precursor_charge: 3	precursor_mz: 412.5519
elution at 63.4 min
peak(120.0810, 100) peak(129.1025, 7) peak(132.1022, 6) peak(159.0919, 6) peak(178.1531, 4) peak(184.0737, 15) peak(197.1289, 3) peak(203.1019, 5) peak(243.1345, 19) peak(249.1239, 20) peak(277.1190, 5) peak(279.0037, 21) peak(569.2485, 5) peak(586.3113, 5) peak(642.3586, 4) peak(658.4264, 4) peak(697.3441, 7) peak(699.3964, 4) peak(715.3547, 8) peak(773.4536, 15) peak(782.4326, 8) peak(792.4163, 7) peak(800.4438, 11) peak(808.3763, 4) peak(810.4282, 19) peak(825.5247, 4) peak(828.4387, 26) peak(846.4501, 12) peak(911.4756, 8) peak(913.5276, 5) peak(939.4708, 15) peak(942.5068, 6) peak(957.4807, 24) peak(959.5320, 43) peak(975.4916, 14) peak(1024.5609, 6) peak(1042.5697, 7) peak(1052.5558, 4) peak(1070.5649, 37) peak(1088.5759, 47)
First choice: FEWDRKLEL (very high, 99%)
Mass error: -0.6 ppm
Matched intensity: 55%
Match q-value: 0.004
Protein: Disks large-associated protein 5 (DLGAP5, Q15398)
Species: Homo sapiens
Assignments: 120.08 (Imm-F); 1088.58 (y8); 959.53 (y7); 1070.56 (y8-H2O); 249.12 (a2); 243.13 (y2-H2O); 773.45 (y6); 159.09 (Imm-W); 942.51 (y7-NH3); 132.10 (y1); 277.12 (b2); 586.31 (internal-WDRK); 658.43 (y5)

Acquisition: Derived from Homo sapiens. Immunopeptidomics of the human ECN90 beta-cell line, resting or exposed to interferon-alpha, to see how the cytokine changes the HLA class I peptide repertoire. Only interferon-alpha-treated runs are present in this subset, with biological replicates split into odd and even HPLC fractions. Sample details: strain: ECN90 beta-cell line; material: pancreatic beta cells; treatment: interferon-alpha; fraction: even HPLC fractions pool. No enzymatic digestion preceded the measurement of these peptides. Instrument: Q Exactive HF.